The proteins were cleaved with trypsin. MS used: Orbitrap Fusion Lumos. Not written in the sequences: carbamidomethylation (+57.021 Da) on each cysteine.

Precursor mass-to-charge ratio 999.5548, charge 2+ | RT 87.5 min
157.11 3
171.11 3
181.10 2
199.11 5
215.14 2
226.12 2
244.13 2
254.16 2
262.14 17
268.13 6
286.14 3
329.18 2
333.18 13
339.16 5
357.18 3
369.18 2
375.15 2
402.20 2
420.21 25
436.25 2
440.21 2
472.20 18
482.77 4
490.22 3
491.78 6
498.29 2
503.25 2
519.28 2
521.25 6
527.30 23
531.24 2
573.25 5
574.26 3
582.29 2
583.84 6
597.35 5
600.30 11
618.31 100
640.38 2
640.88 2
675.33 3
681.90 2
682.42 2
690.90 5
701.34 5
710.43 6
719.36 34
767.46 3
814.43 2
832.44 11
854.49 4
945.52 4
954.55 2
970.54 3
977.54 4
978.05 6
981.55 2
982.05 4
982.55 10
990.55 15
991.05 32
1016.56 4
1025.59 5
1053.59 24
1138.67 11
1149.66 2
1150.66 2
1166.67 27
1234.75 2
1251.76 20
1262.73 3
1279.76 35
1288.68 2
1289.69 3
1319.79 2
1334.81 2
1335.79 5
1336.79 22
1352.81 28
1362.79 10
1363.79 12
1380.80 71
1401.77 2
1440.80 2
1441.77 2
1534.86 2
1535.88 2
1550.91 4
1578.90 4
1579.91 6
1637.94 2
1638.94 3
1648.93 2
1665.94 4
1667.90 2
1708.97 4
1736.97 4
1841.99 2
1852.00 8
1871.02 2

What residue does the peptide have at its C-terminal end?
The residue is lysine (K).

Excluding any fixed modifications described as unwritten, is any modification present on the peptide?
No, none.

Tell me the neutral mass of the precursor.
Neutral mass = 2 × (m/z − 1.00728) = 1997.095 Da.

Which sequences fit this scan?
- RPLMVLGSQALLTPTSADK (99%)

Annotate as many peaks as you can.
171.11: internal LG; 181.10: internal TP-H2O; 199.11: internal TP; 215.14: internal LT; 244.13: y_2-H2O; 254.16: b_2; 262.14: y_2; 268.13: internal PTS-H2O; 286.14: internal PTS; 333.18: y_3; 357.18: internal PTSA; 375.15: internal TSAD; 402.20: y_4-H2O; 420.21: y_4; 472.20: internal PTSAD; 482.77: b_9-H2O^2+; 491.78: b_9^2+; 498.29: b_4; 503.25: y_5-H2O; 521.25: y_5; 527.30: b_10^2+; 583.84: b_11^2+; 597.35: b_5; 600.30: y_6-H2O; 618.31: y_6; 640.38: b_12^2+; 681.90: b_13-H2O^2+; 690.90: b_13^2+; 701.34: y_7-H2O; 710.43: b_6; 719.36: y_7; 767.46: b_7; 814.43: y_8-H2O; 832.44: y_8; 854.49: b_8; 945.52: y_9; 954.55: a_9; 982.55: b_9; 990.55: precursor-H2O^2+; 991.05: precursor-NH3^2+; 1016.56: y_10; 1025.59: a_10; 1053.59: b_10; 1138.67: a_11; 1166.67: b_11; 1251.76: a_12; 1262.73: b_12-NH3; 1279.76: b_12; 1288.68: y_13; 1289.69: y_13 isotope; 1352.81: a_13; 1362.79: b_13-H2O; 1363.79: b_13-NH3; 1380.80: b_13; 1401.77: y_14; 1550.91: a_15; 1578.90: b_15; 1579.91: b_15 isotope; 1637.94: a_16; 1638.94: a_16 isotope; 1665.94: b_16; 1708.97: a_17; 1736.97: b_17; 1841.99: y_18; 1852.00: b_18

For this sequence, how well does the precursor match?
Since the calculated m/z is 999.5562, the error works out to -1.5 ppm.

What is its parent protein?
2-hydroxyacyl-CoA lyase 2 (ILVBL, A1L0T0), residues 285 to 303.

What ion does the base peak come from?
m/z 618.31 is identified as y_6, representing the last 6 residues (PTSADK), charge 1+.